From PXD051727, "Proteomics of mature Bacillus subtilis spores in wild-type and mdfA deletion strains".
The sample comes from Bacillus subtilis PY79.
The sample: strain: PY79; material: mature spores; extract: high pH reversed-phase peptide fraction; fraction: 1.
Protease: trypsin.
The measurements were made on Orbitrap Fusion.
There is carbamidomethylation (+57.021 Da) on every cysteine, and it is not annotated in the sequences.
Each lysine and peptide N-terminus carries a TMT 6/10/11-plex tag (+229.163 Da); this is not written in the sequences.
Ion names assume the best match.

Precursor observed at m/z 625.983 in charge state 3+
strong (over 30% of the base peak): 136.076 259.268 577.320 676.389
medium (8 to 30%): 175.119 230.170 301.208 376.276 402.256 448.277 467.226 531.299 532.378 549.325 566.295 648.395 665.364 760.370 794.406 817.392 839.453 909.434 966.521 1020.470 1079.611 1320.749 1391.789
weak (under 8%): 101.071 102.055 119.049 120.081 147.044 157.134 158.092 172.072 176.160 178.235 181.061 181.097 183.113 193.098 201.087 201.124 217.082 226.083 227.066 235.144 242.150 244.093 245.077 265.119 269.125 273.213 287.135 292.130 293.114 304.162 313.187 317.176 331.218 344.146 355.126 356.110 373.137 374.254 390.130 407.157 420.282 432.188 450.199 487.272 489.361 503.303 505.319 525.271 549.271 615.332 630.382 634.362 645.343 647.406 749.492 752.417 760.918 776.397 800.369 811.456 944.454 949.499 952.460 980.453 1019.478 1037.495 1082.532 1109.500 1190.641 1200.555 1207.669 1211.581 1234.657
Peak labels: y1 175.119; y2 304.162; y3 467.226; y4 566.295; y5 665.364; y6 794.406; y7 909.434; y8 1037.495; y9 1200.555; b1 301.208; b2 448.277; b3 577.320; b4 676.389; b5 839.453; b7 1082.532; b8 1211.581; y1-17 158.092; y2-17 287.135; y3-17 450.199; y4-17 549.271; y6-18 776.397; y8-18 1019.478; y8-17 1020.470; b6-18 949.499; a1 273.213; a2 420.282; a3 549.325; a4 648.395; a5 811.456; DE-28 internal 217.082; DE-18 internal 227.066; QD internal 244.093; DE internal 245.077; YE-28 internal 265.119; YQ internal 292.130; YE internal 293.114; DEV internal 344.146; QDE-18 internal 355.126; QDE internal 373.137; YQD internal 407.157; imm. Q 101.071; imm. E 102.055; imm. F 120.081; imm. Y 136.076; cleaved tag 230.170
Sequence: AFEVYQDEVVYER
Confidence: high, 99%
Modified residues: only the fixed ones
Elemental formula: C83[13C]4H127N18[15N]O27
Monoisotopic mass: 1874.9253 Da
Protein match: CTP synthase (pyrG, P13242)
Species: Bacillus subtilis
Order not fixed by the main ion series: none